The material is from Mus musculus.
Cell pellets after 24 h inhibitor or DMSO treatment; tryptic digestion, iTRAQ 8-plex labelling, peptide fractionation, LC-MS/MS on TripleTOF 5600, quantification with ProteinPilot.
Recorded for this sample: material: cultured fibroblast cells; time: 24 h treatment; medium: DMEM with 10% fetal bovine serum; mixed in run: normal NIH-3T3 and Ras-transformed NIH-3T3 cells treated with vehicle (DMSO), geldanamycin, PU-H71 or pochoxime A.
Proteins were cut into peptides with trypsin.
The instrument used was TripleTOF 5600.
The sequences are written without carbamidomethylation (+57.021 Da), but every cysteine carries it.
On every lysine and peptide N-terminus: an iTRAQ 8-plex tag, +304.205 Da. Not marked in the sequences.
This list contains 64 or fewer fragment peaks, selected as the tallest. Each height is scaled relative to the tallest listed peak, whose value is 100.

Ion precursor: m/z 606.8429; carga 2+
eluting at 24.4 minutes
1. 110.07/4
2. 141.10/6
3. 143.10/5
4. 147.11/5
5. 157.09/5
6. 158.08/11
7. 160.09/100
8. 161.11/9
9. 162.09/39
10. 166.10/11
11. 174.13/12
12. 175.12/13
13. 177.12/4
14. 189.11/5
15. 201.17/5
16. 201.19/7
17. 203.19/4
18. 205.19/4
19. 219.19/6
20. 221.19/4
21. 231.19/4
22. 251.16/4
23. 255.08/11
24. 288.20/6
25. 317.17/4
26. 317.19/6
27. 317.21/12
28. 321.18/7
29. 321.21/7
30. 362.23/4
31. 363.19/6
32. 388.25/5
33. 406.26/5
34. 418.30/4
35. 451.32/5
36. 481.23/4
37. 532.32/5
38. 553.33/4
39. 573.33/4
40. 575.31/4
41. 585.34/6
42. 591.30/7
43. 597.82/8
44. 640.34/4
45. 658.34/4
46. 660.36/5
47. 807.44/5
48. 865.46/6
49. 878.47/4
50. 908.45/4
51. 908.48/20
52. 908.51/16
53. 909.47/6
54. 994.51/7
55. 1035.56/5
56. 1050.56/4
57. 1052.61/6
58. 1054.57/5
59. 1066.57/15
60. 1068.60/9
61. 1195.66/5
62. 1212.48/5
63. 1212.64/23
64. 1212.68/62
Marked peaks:
y1 +R	175.12
y3 +ST	363.19
y5 +PL	573.33
y6 +S	660.36
y7 +F	807.44
b1 +T	406.26
b2 +F	553.33
prec	1212.68
Ranked matches:
1. TFSPLSTR - very likely, 90%
Modifications: only the fixed ones | Calculated monoisotopic mass: 1211.6817 Da | Precursor error: -8.6 ppm | Explained intensity: 17% | Bonds covered: 5 of 7 | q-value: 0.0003 | Protein: Neuropilin-1 (Nrp1, P97333)